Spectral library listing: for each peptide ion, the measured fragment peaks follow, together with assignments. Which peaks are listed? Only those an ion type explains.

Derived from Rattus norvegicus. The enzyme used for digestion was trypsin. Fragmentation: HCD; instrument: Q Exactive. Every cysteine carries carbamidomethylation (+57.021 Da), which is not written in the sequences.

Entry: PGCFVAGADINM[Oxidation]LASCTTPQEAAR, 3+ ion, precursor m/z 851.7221
mz:155.081 int:895 <b2>, mz:175.119 int:2602 <y1>, mz:228.135 int:962 <int(IN)>
mz:233.133 int:705 <int(M[Oxidation]L-CO)>, mz:246.157 int:803 <y2>, mz:261.127 int:760 <int(M[Oxidation]L)>
mz:262.086 int:1863 <int(NM[Oxidation])>, mz:315.110 int:2539 <b3>, mz:317.194 int:1839 <y3>
mz:343.159 int:726 <int(DIN)>, mz:355.160 int:790 <int(PQE)>, mz:462.179 int:2007 <b4>
mz:561.248 int:3798 <b5>, mz:632.283 int:2832 <b6>, mz:654.312 int:732 <y6-NH3>
mz:671.347 int:8857 <y6>, mz:689.296 int:1774 <b7>, mz:760.343 int:2966 <b8>
mz:772.391 int:2946 <y7>, mz:873.443 int:4462 <y8>, mz:875.383 int:3740 <b9>
mz:988.457 int:1074 <b10>, mz:1033.474 int:3725 <y9>, mz:1102.495 int:2925 <b11>
mz:1120.506 int:9999 <y10>, mz:1173.539 int:893 <y11-H2O>, mz:1174.531 int:1015 <y11-NH3>
mz:1191.538 int:6205 <y11>, mz:1249.527 int:1656 <b12>, mz:1304.617 int:1710 <y12>
mz:1433.626 int:737 <y13-H2O>
Est. probability: 99%